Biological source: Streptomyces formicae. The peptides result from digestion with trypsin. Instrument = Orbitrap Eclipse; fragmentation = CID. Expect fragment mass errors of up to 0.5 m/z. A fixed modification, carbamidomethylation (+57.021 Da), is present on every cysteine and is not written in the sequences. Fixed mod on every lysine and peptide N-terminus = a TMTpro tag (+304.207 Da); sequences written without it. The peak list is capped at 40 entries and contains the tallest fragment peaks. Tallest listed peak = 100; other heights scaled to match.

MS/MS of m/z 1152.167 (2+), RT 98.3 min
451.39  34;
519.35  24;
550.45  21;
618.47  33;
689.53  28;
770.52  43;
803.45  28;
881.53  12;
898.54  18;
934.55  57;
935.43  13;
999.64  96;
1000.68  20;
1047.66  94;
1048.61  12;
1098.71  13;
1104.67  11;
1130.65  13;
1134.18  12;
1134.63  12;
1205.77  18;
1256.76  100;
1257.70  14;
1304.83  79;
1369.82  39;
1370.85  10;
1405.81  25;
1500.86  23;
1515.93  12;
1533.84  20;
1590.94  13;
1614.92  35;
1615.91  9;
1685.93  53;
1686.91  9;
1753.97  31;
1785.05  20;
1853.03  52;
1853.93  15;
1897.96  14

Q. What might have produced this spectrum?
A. TLVANMITGVTQGYVK (secure)

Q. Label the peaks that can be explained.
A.
- 1256.76: y9
- 999.64: y6
- 1047.66: b7
- 1304.83: b10
- 934.55: b6
- 1685.93: y13
- 1853.03: b15
- 770.52: y4
- 1369.82: y10
- 1614.92: y12
- 451.39: y1
- 618.47: b3
- 1753.97: b14
- 689.53: b4
- 803.45: b5
- 1405.81: b11
- 519.35: b2
- 1500.86: y11
- 550.45: y2
- 1533.84: b12
- 1000.68: y6+i
- 1785.05: y14
- 898.54: y5
- 1205.77: b9
- 1853.93: b15+i
- 1257.70: y9+i
- 1897.96: y15
- 935.43: b6+i
- 1098.71: y7
- 1130.65: b8-H2O
- 1590.94: b13
- 1048.61: b7+i
- 881.53: y5-NH3
- 1515.93: b12-H2O
- 1370.85: y10+i
- 1615.91: y12+i
- 1686.91: y13+i

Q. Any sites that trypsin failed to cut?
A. Zero missed sites.